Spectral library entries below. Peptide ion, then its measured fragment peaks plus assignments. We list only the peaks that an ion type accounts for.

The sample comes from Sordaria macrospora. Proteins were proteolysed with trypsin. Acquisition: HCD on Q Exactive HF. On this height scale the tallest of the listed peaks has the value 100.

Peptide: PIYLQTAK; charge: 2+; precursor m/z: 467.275
70.066	100	imm(P)
74.061	2	imm(T)
84.045	3	imm(Q-NH3)
84.081	11	imm(K-NH3)
86.097	19	imm(L/I)
101.072	5	imm(Q)
129.102	11	y1-H2O+
130.087	3	y1-NH3+
136.076	19	imm(Y)
147.113	11	y1+
183.150	80	a2+
200.140	2	y2-H2O+
211.144	19	b2+
218.151	3	y2+
242.151	3	internal LQ
249.161	13	internal IY-CO
277.155	8	internal IY
319.199	15	y3+
374.208	3	b3+
390.240	2	internal IYL
405.216	6	internal YLQ
429.244	3	y4-H2O+
430.231	9	y4-NH3+
447.256	7	y4+
723.406	23	y6+
Conf.: very strong

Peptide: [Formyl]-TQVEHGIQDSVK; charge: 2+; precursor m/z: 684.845
110.072	50	imm(H)
129.103	64	y1-H2O+
130.051	11	b1+
130.087	49	y1-NH3+
147.113	61	y1+
230.114	12	a2+
240.098	22	b2-H2O+
246.180	15	y2+
258.109	100	b2+
333.215	13	y3+
357.176	16	b3+
576.299	12	y5+
623.277	12	b5+
746.408	51	y7+
883.465	46	y8+
994.490	12	y9-H2O+
1036.476	19	b9+
Conf.: strong

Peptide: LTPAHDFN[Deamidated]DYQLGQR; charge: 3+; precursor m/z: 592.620
136.076	92	imm(Y)
158.093	9	y1-NH3+
175.119	44	y1+
187.145	100	a2+
197.130	12	b2-H2O+
215.139	36	b2+
237.147	10	y4++
306.156	16	internal PAH
343.174	8	y3-NH3+
360.199	79	y3+
421.183	31	internal PAHD
473.284	97	y4+
568.250	8	internal PAHDF
584.318	15	y5-NH3+
601.343	48	y5+
764.416	54	y6+
879.431	31	y7+
994.454	33	y8+
1141.519	38	y9+
1256.550	44	y10+
Conf.: very strong

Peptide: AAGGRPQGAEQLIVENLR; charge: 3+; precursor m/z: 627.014
143.082	16	b2+
175.120	23	y1+
199.182	5	internal LI-CO
200.140	4	internal NL-CO
226.119	4	internal PQ
227.177	4	internal LI
228.135	4	internal NL
240.097	4	internal EQ-H2O
258.109	11	internal EQ
343.160	4	internal VEN
385.221	3	y3-NH3+
402.246	14	y3+
413.223	10	b5+
531.291	34	y4+
630.358	100	y5+
638.335	3	b7+
695.362	10	b8+
738.398	5	a9+
743.444	80	y6+
766.397	19	b9+
856.524	30	y7+
895.443	34	b10+
967.544	5	y8-NH3+
984.588	4	y8+
1023.494	31	b11+
1136.574	11	b12+
Conf.: very strong